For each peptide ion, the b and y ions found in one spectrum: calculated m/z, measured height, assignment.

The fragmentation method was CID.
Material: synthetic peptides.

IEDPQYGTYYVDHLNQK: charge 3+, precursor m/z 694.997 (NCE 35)
195.111   0.1 <y3^2>
243.134   8.8 <b2>
275.171   0.2 <y2>
320.182   0.7 <y5^2>
358.161   10.6 <b3>
377.696   0.2 <y6^2>
389.214   0.8 <y3>
427.230   0.3 <y7^2>
455.214   0.2 <b4>
502.298   0.7 <y4>
508.762   0.4 <y8^2>
583.272   1.3 <b5>
590.293   0.6 <y9^2>
639.357   1.7 <y5>
640.817   1.0 <y10^2>
669.328   5.7 <y11^2>
746.336   2.0 <b6>
750.859   3.9 <y12^2>
754.384   1.3 <y6>
791.346   1.0 <b13^2>
803.357   0.4 <b7>
814.889   3.2 <y13^2>
847.888   0.4 <b14^2>
853.453   0.7 <y7>
863.415   100.0 <y14^2>
904.405   0.6 <b8>
920.929   79.7 <y15^2>
968.939   0.3 <b16^2>
985.450   21.5 <y16^2>
1016.516   0.9 <y8>
1067.468   0.4 <b9>
1179.579   0.3 <y9>
1230.531   0.2 <b10>
1280.627   0.1 <y10>
1329.600   0.1 <b11>
1337.648   0.6 <y11>
1444.627   0.1 <b12>
1500.712   0.3 <y12>
1581.686   0.1 <b13>
1694.770   0.1 <b14>

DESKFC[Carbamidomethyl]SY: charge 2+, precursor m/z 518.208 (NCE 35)
182.081   21.6 <y1>
230.606   0.1 <b4^2>
245.077   42.6 <b2>
269.113   21.7 <y2>
304.140   0.7 <b5^2>
332.109   7.8 <b3>
384.155   0.5 <b6^2>
396.173   1.4 <y6^2>
427.671   6.8 <b7^2>
429.144   6.7 <y3>
460.204   9.1 <b4>
576.212   13.2 <y4>
607.272   4.9 <b5>
704.307   12.4 <y5>
767.303   26.1 <b6>
791.339   100.0 <y6>
854.335   32.9 <b7>
920.382   0.1 <y7>

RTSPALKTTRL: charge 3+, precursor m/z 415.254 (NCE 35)
132.102   0.2 <y1>
173.098   0.1 <b3^2>
195.129   0.1 <y3^2>
221.624   1.8 <b4^2>
245.653   0.9 <y4^2>
257.143   0.7 <b5^2>
258.156   0.7 <b2>
288.203   1.0 <y2>
309.700   11.9 <y5^2>
313.685   0.8 <b6^2>
345.188   5.4 <b3>
366.242   5.7 <y6^2>
377.732   100.0 <b7^2>
389.251   12.4 <y3>
401.761   0.7 <y7^2>
428.256   3.9 <b8^2>
442.241   0.3 <b4>
450.287   1.3 <y8^2>
478.780   0.4 <b9^2>
490.298   85.7 <y4>
493.803   1.1 <y9^2>
513.278   40.3 <b5>
544.327   2.0 <y10^2>
556.830   0.5 <b10^2>
618.393   21.8 <y5>
626.362   49.9 <b6>
731.477   3.4 <y6>
754.457   1.7 <b7>
802.515   0.3 <y7>
899.567   0.2 <y8>
956.552   0.1 <b9>
986.599   0.2 <y9>
1087.647   0.1 <y10>

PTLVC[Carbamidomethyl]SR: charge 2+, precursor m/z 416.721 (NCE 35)
175.119   1.8 <y1>
199.108   26.2 <b2>
261.129   0.2 <y4^2>
262.151   3.1 <y2>
312.192   10.5 <b3>
317.671   1.6 <y5^2>
368.195   1.0 <y6^2>
411.260   1.6 <b4>
422.182   15.0 <y3>
521.250   48.1 <y4>
571.291   1.6 <b5>
634.334   100.0 <y5>
658.323   0.4 <b6>
735.382   28.2 <y6>

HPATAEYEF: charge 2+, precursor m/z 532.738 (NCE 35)
166.086   25.7 <y1>
204.106   0.1 <b4^2>
235.119   1.5 <b2>
295.129   7.9 <y2>
304.145   0.2 <b6^2>
306.156   0.6 <b3>
385.677   6.6 <b7^2>
407.204   1.5 <b4>
450.198   56.0 <b8^2>
458.192   11.8 <y3>
478.241   2.7 <b5>
587.235   0.9 <y4>
607.283   23.0 <b6>
658.272   1.1 <y5>
759.320   0.6 <y6>
770.347   26.6 <b7>
830.357   0.4 <y7>
899.389   100.0 <b8>

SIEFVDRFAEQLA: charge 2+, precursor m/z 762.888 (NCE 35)
330.166   1.1 <b3>
331.198   3.0 <y3>
417.727   0.1 <y7^2>
424.219   0.5 <b7^2>
460.240   3.6 <y4>
475.241   0.1 <y8^2>
477.234   1.4 <b4>
497.753   0.2 <b8^2>
524.775   0.7 <y9^2>
531.277   1.7 <y5>
533.272   0.8 <b9^2>
576.303   1.8 <b5>
597.793   8.2 <b10^2>
598.309   8.2 <y10^2>
661.822   100.0 <b11^2>
678.346   2.1 <y6>
691.330   1.5 <b6>
718.364   94.3 <b12^2>
834.447   1.4 <y7>
847.431   6.1 <b7>
949.474   3.8 <y8>
994.499   7.9 <b8>
1048.542   1.7 <y9>
1065.536   22.9 <b9>
1194.579   15.7 <b10>
1195.611   8.5 <y10>
1322.638   14.1 <b11>
1324.653   1.1 <y11>
1435.722   0.1 <b12>

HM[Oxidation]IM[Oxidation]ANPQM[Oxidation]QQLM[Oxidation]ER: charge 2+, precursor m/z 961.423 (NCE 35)
285.102   7.7 <b2>
304.162   2.8 <y2>
398.186   5.5 <b3>
414.181   0.6 <b7^2>
451.197   10.5 <y3>
545.221   6.1 <b4>
548.250   1.0 <y8^2>
564.281   11.2 <y4>
616.258   10.0 <b5>
653.798   0.9 <y10^2>
692.340   12.5 <y5>
730.301   62.6 <b6>
736.328   0.7 <b12^2>
762.834   2.4 <y12^2>
820.398   8.9 <y6>
827.354   2.9 <b7>
874.367   1.3 <b14^2>
892.894   10.8 <y14^2>
955.412   1.0 <b8>
967.434   2.1 <y7>
1095.492   5.2 <y8>
1102.448   5.4 <b9>
1192.545   100.0 <y9>
1230.506   6.0 <b10>
1306.588   24.6 <y10>
1358.565   6.3 <b11>
1377.625   16.6 <y11>
1471.649   8.6 <b12>
1524.660   14.1 <y12>
1618.684   1.8 <b13>
1637.744   21.5 <y13>
1747.727   5.8 <b14>
1784.780   0.2 <y14>